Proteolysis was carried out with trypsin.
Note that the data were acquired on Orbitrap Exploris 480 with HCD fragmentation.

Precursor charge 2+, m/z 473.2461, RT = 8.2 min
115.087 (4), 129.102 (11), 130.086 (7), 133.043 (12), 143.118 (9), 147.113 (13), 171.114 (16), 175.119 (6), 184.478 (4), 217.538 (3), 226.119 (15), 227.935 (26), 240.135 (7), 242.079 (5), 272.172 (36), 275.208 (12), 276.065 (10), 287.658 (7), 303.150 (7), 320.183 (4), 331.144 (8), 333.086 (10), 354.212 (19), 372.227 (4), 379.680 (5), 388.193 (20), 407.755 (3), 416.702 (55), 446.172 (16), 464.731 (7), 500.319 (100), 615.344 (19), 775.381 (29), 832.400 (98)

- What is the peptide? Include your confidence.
  LGC[Carbamidomethyl]DPQKK
Estimated probability: 0.99

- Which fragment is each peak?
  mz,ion
129.102,y1-H2O
130.086,y1-NH3
133.043,imm. C(cam)
143.118,a2
147.113,y1
171.114,b2
226.119,internal PQ
275.208,y2
276.065,internal C[Carbamidomethyl]D
303.150,a3
331.144,b3
333.086,internal GC[Carbamidomethyl]D
354.212,internal PQK
379.680,y6-NH3++
388.193,y6++
416.702,y7++
446.172,b4
464.731,parent-NH3++
500.319,y4
615.344,y5
775.381,y6
832.400,y7

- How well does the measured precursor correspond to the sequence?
  The theoretical m/z is 473.2448, which gives an error of +2.8 ppm.

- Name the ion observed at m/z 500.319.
  You are looking at y4 at m/z 500.319, which corresponds to the last 4 residues (PQKK), charge 1+.

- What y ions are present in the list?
  y1, y2, y4, y5, y6 and y7.

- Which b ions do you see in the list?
  b2, b3 and b4.